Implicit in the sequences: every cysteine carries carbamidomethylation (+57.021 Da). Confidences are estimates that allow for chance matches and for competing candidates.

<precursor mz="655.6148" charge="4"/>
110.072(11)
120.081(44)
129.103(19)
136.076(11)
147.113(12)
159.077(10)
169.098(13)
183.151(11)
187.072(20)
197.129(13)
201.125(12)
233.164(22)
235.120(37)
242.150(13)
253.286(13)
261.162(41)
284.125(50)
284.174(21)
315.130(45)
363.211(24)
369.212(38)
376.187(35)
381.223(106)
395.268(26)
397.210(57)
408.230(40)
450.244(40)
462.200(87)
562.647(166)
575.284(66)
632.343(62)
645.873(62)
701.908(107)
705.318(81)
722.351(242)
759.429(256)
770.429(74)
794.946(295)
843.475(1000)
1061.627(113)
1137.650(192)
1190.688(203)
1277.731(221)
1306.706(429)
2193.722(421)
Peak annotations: 110.072 [imm(H)], 120.081 [imm(F)], 129.103 [y1-H2O], 147.113 [y1], 159.077 [a2], 169.098 [int(PA)], 187.072 [b2], 197.129 [int(VP)], 201.125 [int(TV)], 233.164 [int(FI-CO)], 235.120 [int(PH)], 261.162 [int(FI)], 284.125 [int(PAD)], 284.174 [y2], 315.130 [b3], 381.223 [y3], 397.210 [int(PADL)], 408.230 [int(FIF)], 462.200 [b4], 562.647 [y16^3], 575.284 [b5], 701.908 [y13^2], 705.318 [b6-NH3], 722.351 [b6], 759.429 [y14^2], 794.946 [y15^2], 843.475 [y16^2], 1061.627 [y10], 1190.688 [y11]
Suggested sequence: DAQFIFLVPADLVEGLRPGTVPHK
P(correct): 0.99
Close rivals: none
Mods: none | Molecular formula: C122H191N31O33 | Backbone bonds with an ion: 14 of 23 | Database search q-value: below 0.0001 | From protein: SURF1-like protein (BN1205_095250, B6K8I5) | Species: Toxoplasma gondii

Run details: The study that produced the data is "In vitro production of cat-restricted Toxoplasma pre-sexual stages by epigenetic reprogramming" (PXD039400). The study covers Homo sapiens and Toxoplasma gondii RH. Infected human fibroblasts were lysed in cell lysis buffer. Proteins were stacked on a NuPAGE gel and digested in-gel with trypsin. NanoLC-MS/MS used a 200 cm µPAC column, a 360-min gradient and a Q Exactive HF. Experimental condition: strain: RH AP2XII-1 mAID / AP2XI-2 mAID; material: infected human foreskin fibroblast cells; genotype: AP2XII-1 and AP2XI-2 conditional double knockdown (auxin-inducible degron); treatment: indole-3-acetic acid (AP2 depletion); time: 48 h; medium: DMEM with 10% fetal bovine serum. Protease used: trypsin. The peptides were measured on Q Exactive HF.